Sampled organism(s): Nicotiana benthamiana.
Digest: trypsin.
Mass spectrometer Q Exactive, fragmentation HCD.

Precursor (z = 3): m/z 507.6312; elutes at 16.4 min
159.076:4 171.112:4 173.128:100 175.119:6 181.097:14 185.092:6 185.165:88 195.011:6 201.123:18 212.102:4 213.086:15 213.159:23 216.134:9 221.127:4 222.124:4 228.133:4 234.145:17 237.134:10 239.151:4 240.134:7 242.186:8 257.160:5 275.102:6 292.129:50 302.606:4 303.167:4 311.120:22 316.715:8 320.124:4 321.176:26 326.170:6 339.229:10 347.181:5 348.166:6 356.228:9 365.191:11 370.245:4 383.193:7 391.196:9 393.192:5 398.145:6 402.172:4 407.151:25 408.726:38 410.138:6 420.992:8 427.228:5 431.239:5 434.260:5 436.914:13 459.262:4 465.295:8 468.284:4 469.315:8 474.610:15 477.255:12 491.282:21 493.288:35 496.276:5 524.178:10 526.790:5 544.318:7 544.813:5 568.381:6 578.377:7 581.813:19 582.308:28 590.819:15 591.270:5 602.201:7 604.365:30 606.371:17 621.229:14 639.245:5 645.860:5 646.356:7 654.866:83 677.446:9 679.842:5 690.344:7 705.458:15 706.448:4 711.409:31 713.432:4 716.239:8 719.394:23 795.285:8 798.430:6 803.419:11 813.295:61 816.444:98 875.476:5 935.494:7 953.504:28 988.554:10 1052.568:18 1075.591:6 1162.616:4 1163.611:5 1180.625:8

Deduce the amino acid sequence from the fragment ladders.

Precursor m/z = 507.6312, charge = 3+, neutral mass = 1519.872 Da.

Series: y; read from: C-terminus; start: water plus a proton (19.018):
y2 234.145: +215.127 = a gap consistent with K + S
y3 321.176: +87.031 = S
y4 434.260: +113.084 = L/I
y5 491.282: +57.022 = G
y6 604.365: +113.083 = L/I
y7 719.394: +115.029 = D
y8 816.444: +97.050 = P
y9 953.504: +137.060 = H
y10 1052.568: +99.064 = V
y11 1180.625: +128.057 = Q
Subtracting the last y ion from MH+: 340.25 = a gap, left open

The b-ion series, read from the N-terminus, with a start of 1.007 (one proton):
b2 213.159: +212.152 = a gap consistent with L/I + V
b4 469.315: +256.156 = a gap consistent with K + Q
b5 568.381: +99.066 = V

b 213.159 plus y 1180.625 differs from the neutral mass plus two protons by 128.10 = K

Combined: {212.152}KQVHPDLGLS{215.127}. These steps give only the mass of each gap. Each L may be isoleucine.

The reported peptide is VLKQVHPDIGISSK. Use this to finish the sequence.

VL accounts for the 212.152 gap (calc. 212.152).
SK accounts for the 215.127 gap (calc. 215.127).
Calculated mass 1519.872 Da; observed 1519.872 Da.

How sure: 99%
Interpreted peaks: 171.112 is int. IG; 173.128 is int. IS-CO; 185.092 is int. PD-CO; 185.165 is a(2); 201.123 is int. IS; 213.086 is int. PD; 213.159 is b(2); 216.134 is y(2)-H2O; 228.133 is int. QV; 234.145 is y(2); 237.134 is int. VH; 242.186 is int. LK; 257.160 is int. KQ; 303.167 is y(3)-H2O; 321.176 is y(3); 326.170 is int. PDI; 356.228 is int. KQV; 365.191 is int. QVH; 370.245 is int. LKQ; 383.193 is int. PDIG; 408.726 is y(8)^2; 434.260 is y(4); 436.914 is y(12)^3; 459.262 is b(8)^2; 469.315 is b(4); 474.610 is y(13)^3; 477.255 is y(9)^2; 491.282 is y(5); 493.288 is int. KQVH; 496.276 is int. PDIGI; 526.790 is y(10)^2; 544.318 is b(10)^2; 568.381 is b(5); 581.813 is y(11)-H2O^2; 582.308 is y(11)-NH3^2; 590.819 is y(11)^2; 604.365 is y(6); 645.860 is y(12)-H2O^2; 646.356 is y(12)-NH3^2; 654.866 is y(12)^2; 711.409 is y(13)^2; 719.394 is y(7); 798.430 is y(8)-H2O; 816.444 is y(8); 935.494 is y(9)-H2O; 953.504 is y(9); 1052.568 is y(10); 1162.616 is y(11)-H2O; 1163.611 is y(11)-NH3; 1180.625 is y(11)